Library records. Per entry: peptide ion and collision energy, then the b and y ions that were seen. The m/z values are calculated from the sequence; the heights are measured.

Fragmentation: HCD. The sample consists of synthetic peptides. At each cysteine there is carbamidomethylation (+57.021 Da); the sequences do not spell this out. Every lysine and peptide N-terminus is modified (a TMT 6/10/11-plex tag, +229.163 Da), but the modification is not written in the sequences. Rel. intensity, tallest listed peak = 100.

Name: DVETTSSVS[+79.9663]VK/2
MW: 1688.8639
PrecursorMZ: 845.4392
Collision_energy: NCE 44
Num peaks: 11
345.20 100 b1
376.28 34 y1
444.27 25 b2
475.34 8 y2
573.31 40 b3
674.36 16 b4
775.40 9 b5
862.44 8 b6
949.47 6 b7
1048.54 3 b8
1117.57 3 y8

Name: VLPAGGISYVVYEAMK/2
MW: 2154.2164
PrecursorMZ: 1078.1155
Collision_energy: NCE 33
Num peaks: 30
329.24 72 b1
376.28 20 y1
442.32 100 b2
507.32 13 y2
539.38 3 b3
578.35 21 y3
610.41 9 b4
667.43 5 b5
707.40 11 y4
724.46 6 b6
837.54 8 b7
857.46 7 y14^2+
870.46 20 y5
914.00 6 y15^2+
924.57 5 b8
969.53 15 y6
1068.60 8 y7
1087.63 7 b9
1186.70 10 b10
1231.66 4 y8
1285.77 7 b11
1318.69 10 y9
1431.78 1 y10
1448.84 2 b12
1488.80 3 y11
1545.82 5 y12
1616.86 2 y13
1648.91 2 b14
1713.91 20 y14
1826.99 4 y15

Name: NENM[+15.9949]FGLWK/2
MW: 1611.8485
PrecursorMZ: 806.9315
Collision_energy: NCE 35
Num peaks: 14
344.21 55 b1
376.28 100 y1
473.26 62 b2
562.36 83 y2
587.30 54 b3
675.44 20 y3
732.46 47 y4
734.33 7 b4
879.53 30 y5
881.40 4 b5
938.42 6 b6
1051.51 7 b7
1140.61 2 y7
1237.59 2 b8

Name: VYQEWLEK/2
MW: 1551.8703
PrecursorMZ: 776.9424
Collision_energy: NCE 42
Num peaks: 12
329.24 100 b1
376.28 99 y1
492.30 38 b2
505.32 56 y2
618.40 38 y3
620.36 41 b3
749.40 72 b4
804.48 28 y4
933.52 14 y5
935.48 28 b5
1048.57 10 b6
1224.65 10 y7

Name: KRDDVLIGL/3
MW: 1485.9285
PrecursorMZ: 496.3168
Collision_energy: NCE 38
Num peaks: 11
132.10 23 y1
189.12 25 y2
302.21 2 y3
372.27 3 b2^2+
429.78 8 b3^2+
487.30 100 b4^2+
536.83 51 b5^2+
593.37 71 b6^2+
649.91 9 b7^2+
678.42 8 b8^2+
1185.74 1 b6